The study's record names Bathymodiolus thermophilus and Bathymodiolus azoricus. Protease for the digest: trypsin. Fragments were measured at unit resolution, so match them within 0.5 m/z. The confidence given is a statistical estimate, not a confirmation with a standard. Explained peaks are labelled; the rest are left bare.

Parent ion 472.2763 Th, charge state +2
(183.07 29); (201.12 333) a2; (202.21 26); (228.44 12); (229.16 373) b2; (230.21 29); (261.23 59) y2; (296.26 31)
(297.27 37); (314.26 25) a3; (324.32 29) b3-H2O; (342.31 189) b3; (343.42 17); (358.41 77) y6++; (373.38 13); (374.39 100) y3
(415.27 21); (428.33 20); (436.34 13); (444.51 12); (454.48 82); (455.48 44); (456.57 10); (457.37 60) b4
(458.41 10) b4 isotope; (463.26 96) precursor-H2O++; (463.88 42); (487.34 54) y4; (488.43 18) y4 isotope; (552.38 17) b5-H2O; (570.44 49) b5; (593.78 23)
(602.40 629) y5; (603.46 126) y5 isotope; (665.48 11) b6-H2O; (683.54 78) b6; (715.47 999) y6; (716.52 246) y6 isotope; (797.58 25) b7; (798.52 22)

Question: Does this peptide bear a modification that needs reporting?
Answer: Nope.

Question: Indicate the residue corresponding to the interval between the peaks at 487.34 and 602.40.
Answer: The separation is 115.06, consistent with aspartate (D) at residue mass 115.03.

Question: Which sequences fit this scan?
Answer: DLIDIINK - 0.99